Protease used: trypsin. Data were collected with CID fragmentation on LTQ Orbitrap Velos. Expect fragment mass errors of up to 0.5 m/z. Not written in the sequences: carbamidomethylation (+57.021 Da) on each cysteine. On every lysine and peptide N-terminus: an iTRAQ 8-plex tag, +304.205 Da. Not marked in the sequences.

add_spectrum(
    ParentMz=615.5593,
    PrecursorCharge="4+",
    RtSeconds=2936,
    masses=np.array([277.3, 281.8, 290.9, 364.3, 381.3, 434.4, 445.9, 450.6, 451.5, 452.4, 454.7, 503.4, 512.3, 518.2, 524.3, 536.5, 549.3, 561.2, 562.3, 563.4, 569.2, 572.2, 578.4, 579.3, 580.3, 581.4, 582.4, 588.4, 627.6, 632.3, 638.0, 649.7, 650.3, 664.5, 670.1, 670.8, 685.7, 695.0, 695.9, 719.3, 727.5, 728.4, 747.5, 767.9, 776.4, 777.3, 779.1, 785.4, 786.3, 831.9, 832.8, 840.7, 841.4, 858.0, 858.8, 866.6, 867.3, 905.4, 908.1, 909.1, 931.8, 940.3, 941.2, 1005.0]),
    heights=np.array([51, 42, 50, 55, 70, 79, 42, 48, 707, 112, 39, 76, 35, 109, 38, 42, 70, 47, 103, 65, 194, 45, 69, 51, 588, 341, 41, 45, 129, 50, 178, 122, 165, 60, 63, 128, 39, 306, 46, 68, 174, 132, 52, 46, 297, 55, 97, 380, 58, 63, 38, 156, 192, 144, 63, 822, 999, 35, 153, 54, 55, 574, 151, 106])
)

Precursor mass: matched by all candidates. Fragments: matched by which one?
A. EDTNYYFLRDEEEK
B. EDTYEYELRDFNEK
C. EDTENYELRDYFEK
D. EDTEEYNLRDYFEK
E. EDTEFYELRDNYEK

D, which is EDTEEYNLRDYFEK. The b and y ions that match come to 11 for A, 12 for B, 20 for C, 24 for D and 17 for E.

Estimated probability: 99%
Peak assignments: y(1) 451.5; y(1) iso1 452.4; y(9) 3+ 518.2; b(2) 549.3; y(2)-H2O 562.3; y(2) 580.3; b(3)-H2O 632.3; y(7) 2+ or y(12) 3+ 638.0; b(8) 2+ 649.7; b(3) 650.3; y(8) 2+ 695.0; y(3) 727.5; y(9) 2+ or b(10)-H2O 2+ 776.4; b(10) 2+ 785.4; y(10) 2+ 841.4; b(11)-H2O 2+ 858.0; b(11) 2+ 867.3; b(12) 2+ 940.3; b(13) 2+ 1005.0